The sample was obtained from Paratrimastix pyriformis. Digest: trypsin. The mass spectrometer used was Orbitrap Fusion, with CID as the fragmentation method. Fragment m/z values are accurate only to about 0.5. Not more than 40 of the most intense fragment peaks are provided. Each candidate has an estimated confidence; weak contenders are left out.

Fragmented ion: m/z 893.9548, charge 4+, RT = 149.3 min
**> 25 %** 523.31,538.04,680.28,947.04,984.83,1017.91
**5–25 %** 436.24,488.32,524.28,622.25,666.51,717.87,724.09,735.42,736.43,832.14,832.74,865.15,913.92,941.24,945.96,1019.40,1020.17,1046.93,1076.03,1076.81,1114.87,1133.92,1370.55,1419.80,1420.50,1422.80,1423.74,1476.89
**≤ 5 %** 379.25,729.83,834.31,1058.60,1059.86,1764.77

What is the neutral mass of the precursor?
3571.790 Da, obtained as 4 × (m/z − 1.00728).

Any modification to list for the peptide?
Yes, modified as follows: a TMT 6/10/11-plex tag on the N-terminus, a TMT 6/10/11-plex tag on K1, carbamidomethylation on C8 and carbamidomethylation on C11.

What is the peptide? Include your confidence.
(tmt)-K(tmt)IGAFVPC(cam)DGC(cam)LNFIDDNDEVLVSGFGR
Estimated probability: 99%

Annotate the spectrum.
379.25	y(3)
436.24	y(4)
488.32	b(5)(2+)
523.31	y(5)
524.28	y(5) M+1
538.04	b(6)(2+)
622.25	y(6)
666.51	b(8)(2+)
724.09	b(9)(2+)
735.42	y(7)
736.43	y(7) M+1
945.96	b(13)(2+)
1019.40	b(14)(2+)
1076.03	b(15)(2+)
1133.92	b(16)(2+)
1419.80	b(21)(2+)
1422.80	y(13)
1423.74	y(13) M+1

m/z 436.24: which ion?
Ion: y(4). m/z: 436.24. Corresponds to the last 4 residues (GFGR), charge 1+.

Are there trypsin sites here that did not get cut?
The count is 1, after K1.

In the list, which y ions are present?
y3, y4, y5, y6, y7 and y13.